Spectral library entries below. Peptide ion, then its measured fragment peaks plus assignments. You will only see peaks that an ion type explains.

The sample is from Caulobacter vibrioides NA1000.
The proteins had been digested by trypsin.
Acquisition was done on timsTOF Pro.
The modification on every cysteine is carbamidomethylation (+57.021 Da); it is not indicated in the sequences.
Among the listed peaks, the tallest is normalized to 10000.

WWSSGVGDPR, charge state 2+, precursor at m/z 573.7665
774.3755 = 10000 <y8>,
272.1701 = 8086 <y2>,
345.1723 = 5342 <a2>,
444.2248 = 2507 <y4>,
600.3116 = 1851 <y6>,
960.4496 = 1843 <y9>,
373.1669 = 1791 <b2>,
272.1528 = 1437 <y5++>,
687.3361 = 1417 <y7>,
756.3680 = 971 <y8-H2O>,
857.3563 = 709 <b8-H2O>
Estimated probability: 99%

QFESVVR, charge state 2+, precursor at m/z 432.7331
589.3304 = 10000 <y5>,
460.2876 = 7026 <y4>,
571.3198 = 3000 <y5-H2O>,
736.3986 = 2603 <y6>,
373.2548 = 1696 <y3>,
274.1877 = 910 <y2>,
474.1985 = 523 <b4-H2O>,
387.1685 = 447 <b3-H2O>,
248.1380 = 440 <a2>,
573.2678 = 424 <b5-H2O>,
257.1599 = 354 <y2-NH3>,
388.1513 = 304 <b3-NH3>,
442.2790 = 303 <y4-H2O>,
258.1230 = 278 <b2-H2O>,
672.3303 = 217 <b6-H2O>,
298.1381 = 188 <int ESV-H2O>,
346.1404 = 155 <int FES-H2O>,
443.2607 = 145 <y4-NH3>,
475.1783 = 142 <b4-NH3>,
572.2991 = 142 <y5-NH3>,
364.1509 = 119 <int FES>,
316.1498 = 116 <int ESV>
Estimated probability: 99%

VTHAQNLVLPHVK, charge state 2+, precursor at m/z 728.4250
1455.8447 = 10000 <parent>,
1255.7274 = 4450 <y11>,
480.2923 = 2498 <y4>,
383.2403 = 993 <y3>,
976.5567 = 903 <b9>,
605.8372 = 778 <b11++>,
409.2239 = 569 <b4>,
692.4440 = 548 <y6>,
338.1805 = 546 <b3>,
651.3202 = 526 <b6>,
537.2770 = 481 <b5>,
593.3721 = 445 <y5>,
655.8765 = 408 <b12++ isotope>,
1356.7679 = 383 <y12>,
655.3727 = 338 <b12++>,
764.4000 = 309 <b7>,
1047.6274 = 297 <y9>,
246.1805 = 258 <y2>,
863.4598 = 251 <b8>,
509.2856 = 202 <a5>,
646.8673 = 174 <b12-NH3++>,
391.2146 = 161 <b4-H2O>,
805.5359 = 140 <y7>
Estimated probability: 99%

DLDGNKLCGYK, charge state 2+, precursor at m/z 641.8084
1282.6086 = 10000 <parent>,
1054.5004 = 1643 <y9>,
632.8019 = 430 <parent-H2O++>,
470.2355 = 280 <y8++>,
939.4678 = 230 <y8>,
584.2981 = 226 <y10++>,
1118.4836 = 209 <b10-H2O>,
201.1231 = 191 <a2>,
973.4446 = 180 <b9>,
401.1696 = 137 <b4>,
326.1375 = 122 <b3-H2O>,
756.3872 = 122 <b7>,
1037.4924 = 107 <y9-NH3>,
922.4352 = 102 <y8-NH3>
Estimated probability: 99%

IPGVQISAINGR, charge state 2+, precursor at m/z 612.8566
556.3163 = 10000 <y11++>,
1014.5649 = 3643 <y10>,
730.4193 = 2196 <y7>,
617.3412 = 2122 <y6>,
858.4846 = 1837 <y8>,
495.2865 = 1372 <b5>,
530.3042 = 1365 <y5>,
339.2408 = 622 <a4>,
841.4567 = 615 <y8-NH3>,
420.7366 = 525 <y8-H2O++>,
582.3246 = 517 <int PGVQIS>,
879.5323 = 435 <b9>,
1111.6350 = 420 <y11>,
367.2406 = 322 <b4>,
695.4010 = 315 <b7>,
608.3759 = 270 <b6>,
580.3813 = 240 <a6>
Estimated probability: 99%